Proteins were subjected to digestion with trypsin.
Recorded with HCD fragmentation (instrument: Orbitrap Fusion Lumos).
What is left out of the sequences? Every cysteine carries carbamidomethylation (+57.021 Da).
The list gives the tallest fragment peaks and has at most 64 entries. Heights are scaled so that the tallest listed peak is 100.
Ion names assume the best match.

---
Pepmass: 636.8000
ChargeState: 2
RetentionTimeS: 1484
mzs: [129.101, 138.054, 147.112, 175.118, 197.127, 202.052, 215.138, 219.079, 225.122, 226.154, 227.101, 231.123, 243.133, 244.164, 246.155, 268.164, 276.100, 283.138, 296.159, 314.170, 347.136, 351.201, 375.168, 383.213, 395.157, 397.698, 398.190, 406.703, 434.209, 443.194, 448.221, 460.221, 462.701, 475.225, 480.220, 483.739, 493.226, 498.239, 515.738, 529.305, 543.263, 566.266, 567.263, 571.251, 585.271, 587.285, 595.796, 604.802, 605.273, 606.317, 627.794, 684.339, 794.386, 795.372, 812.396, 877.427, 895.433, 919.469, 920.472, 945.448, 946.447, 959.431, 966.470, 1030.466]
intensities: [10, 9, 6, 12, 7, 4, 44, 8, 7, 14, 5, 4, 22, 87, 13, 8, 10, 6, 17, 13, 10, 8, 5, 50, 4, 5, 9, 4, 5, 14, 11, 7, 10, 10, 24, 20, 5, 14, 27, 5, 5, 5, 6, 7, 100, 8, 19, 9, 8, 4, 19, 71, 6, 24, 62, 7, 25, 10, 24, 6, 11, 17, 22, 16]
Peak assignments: 175.118: y1 +R, 246.155: y2 +A, 383.213: y3 +H, 498.239: y4 +D, 585.271: y5 +S, 684.339: y6 +V, 812.396: y7 +Q, 406.703: y7++, 959.431: y8 +M(ox), 480.220: y8++, 1030.466: y9 +A, 515.738: y9++, 243.133: b2 +EL, 314.170: b3 +A, 567.263: y5-H2O, 794.386: y7-H2O, 795.372: y7-NH3, 397.698: y7-H2O++, 398.190: y7-NH3++, 895.433: y8-CH4SO, 448.221: y8-CH4SO++, 966.470: y9-CH4SO, 483.739: y9-CH4SO++, 225.122: b2-H2O, 296.159: b3-H2O, 443.194: b4-H2O, 571.251: b5-H2O, 215.138: a2, 604.802: prec-CH4SO++, 627.794: prec-H2O++, 219.079: internal AM(ox), 276.100: internal M(ox)Q, 347.136: internal AM(ox)Q, 375.168: internal M(ox)QV, 460.221: internal LAM(ox)Q
Ranked matches:
1. ELAM(ox)QVSDHAR, very high, 99%
Mass error: -5.8 ppm
Explained intensity: 70%